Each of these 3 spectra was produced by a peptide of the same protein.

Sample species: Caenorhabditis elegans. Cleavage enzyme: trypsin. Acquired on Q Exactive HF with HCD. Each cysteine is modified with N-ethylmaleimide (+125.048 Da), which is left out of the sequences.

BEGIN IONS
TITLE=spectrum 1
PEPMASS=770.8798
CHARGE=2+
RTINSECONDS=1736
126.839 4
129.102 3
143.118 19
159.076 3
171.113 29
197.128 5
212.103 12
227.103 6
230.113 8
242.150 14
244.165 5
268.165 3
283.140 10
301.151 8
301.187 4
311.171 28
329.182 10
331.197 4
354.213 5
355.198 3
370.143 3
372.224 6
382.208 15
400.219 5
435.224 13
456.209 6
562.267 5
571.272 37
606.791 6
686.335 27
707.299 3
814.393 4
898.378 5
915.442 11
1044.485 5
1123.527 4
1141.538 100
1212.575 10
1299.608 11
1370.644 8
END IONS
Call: AVASAPETQPEESPK
Match probability: 0.99
Competing matches: -
Peak annotations: {"y2": 244.165, "y3": 331.197, "y6": 686.335, "y7": 814.393, "y8": 915.442, "y9": 1044.485, "y10": 1141.538, "y10²⁺": 571.272, "y11": 1212.575, "y11²⁺": 606.791, "y12": 1299.608, "y13": 1370.644, "b2": 171.113, "b3": 242.150, "b4": 329.182, "b5": 400.219, "y1-H2O": 129.102, "y10-H2O": 1123.527, "y10-H2O²⁺": 562.267, "b4-H2O": 311.171, "b5-H2O": 382.208, "a2": 143.118, "a4": 301.187, "a5": 372.224, "internal AS": 159.076, "internal TQ-H2O": 212.103, "internal PE": 227.103, "internal TQ": 230.113, "internal PETQ": 456.209}

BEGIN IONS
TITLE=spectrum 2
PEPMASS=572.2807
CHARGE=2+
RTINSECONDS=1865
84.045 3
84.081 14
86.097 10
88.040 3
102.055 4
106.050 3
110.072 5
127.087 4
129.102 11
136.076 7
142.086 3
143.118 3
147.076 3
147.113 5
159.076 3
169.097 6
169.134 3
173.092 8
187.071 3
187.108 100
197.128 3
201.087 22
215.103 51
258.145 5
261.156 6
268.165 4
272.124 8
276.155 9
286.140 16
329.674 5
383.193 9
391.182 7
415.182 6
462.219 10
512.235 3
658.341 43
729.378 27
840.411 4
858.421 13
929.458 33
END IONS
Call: DVAEAPVADEK
Match probability: 0.99
Competing matches: -
Peak annotations: {"y1": 147.113, "y2": 276.155, "y3": 391.182, "y4": 462.219, "y6": 658.341, "y6²⁺": 329.674, "y7": 729.378, "y8": 858.421, "y9": 929.458, "b2": 215.103, "b3": 286.140, "b4": 415.182, "y1-H2O": 129.102, "y8-H2O": 840.411, "a1": 88.040, "a2": 187.108, "a3": 258.145, "internal AD-CO": 159.076, "internal AP": 169.097, "internal PV-CO": 169.134, "internal AE-CO": 173.092, "internal AD": 187.071, "internal PV": 197.128, "internal AE": 201.087, "internal APV": 268.165, "internal AEA": 272.124, "internal PVAD": 383.193, "internal PVADE": 512.235, "imm E-H2O": 84.045, "imm K-NH3": 84.081, "imm E": 102.055}

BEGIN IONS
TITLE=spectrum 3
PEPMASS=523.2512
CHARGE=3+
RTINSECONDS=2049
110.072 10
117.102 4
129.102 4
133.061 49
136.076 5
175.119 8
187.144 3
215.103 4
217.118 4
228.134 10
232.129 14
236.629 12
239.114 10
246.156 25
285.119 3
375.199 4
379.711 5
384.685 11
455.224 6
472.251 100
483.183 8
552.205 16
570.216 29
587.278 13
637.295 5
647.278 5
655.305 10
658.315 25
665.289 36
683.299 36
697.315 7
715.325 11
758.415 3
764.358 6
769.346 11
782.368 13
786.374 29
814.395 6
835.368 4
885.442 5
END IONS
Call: HTEDSIVQADPEAR
Match probability: 0.99
Competing matches: -
Peak annotations: {"y1": 175.119, "y2": 246.156, "y3": 375.199, "y4": 472.251, "y4²⁺": 236.629, "y5": 587.278, "y6": 658.315, "y7": 786.374, "y8": 885.442, "b2": 239.114, "b4": 483.183, "b5": 570.216, "b6": 683.299, "b7": 782.368, "b13²⁺": 697.315, "y4-NH3": 455.224, "y7-NH3": 769.346, "y7-H2O²⁺": 384.685, "b5-H2O": 552.205, "b6-H2O": 665.289, "b7-H2O": 764.358, "a6": 655.305, "internal VQ": 228.134, "imm H": 110.072}

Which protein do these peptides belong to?
32 kDa GBP (lec-2, Q20684).

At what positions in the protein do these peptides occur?
DVAEAPVADEK (138-148), HTEDSIVQADPEAR (181-194), AVASAPETQPEESPK (946-960).

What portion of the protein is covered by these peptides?
The protein has 1245 residues and they cover 40 of them (3%).